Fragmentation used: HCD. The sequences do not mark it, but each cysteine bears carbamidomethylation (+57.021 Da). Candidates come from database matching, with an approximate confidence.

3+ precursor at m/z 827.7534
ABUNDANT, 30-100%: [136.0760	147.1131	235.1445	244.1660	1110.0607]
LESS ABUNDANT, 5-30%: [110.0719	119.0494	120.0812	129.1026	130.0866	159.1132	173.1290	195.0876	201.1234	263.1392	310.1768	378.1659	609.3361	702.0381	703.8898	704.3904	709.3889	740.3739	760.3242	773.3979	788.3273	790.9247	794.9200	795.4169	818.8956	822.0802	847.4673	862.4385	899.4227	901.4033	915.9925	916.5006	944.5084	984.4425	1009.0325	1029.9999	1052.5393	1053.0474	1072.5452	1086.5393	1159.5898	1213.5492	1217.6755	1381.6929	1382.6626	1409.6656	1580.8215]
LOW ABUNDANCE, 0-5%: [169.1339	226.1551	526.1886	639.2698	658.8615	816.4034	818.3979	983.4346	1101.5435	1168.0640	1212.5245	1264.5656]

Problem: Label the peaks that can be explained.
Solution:
ion	m/z
y1	147.11
y2	310.18
y10	1217.68
y10++	609.34
y11++	658.86
y12++	709.39
y13	1580.82
y13++	790.92
y14++	847.47
y15++	915.99
y16++	944.51
y17++	1009.03
y18++	1052.54
y19++	1110.06
y19+++	740.37
y20++	1159.59
y20+++	773.40
b2	263.14
b3	378.17
b7	788.33
b8	901.40
b11	1264.57
b18++	1030.00
b19++	1086.54
b20++	1168.06
y1-H2O	129.10
y1-NH3	130.09
y19-NH3++	1101.54
a2	235.14
a7	760.32
prec-NH3+++	822.08
int(TV-CO)	173.13
int(GH)	195.09
int(TV)	201.12
imm. H	110.07
imm. Y	136.08
y15++ isotope	916.50
y18++ isotope	1053.05

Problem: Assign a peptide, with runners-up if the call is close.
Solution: YVDSEGHLYTVPIREQGNIYK
Estimated probability: 99%
Could also be: none found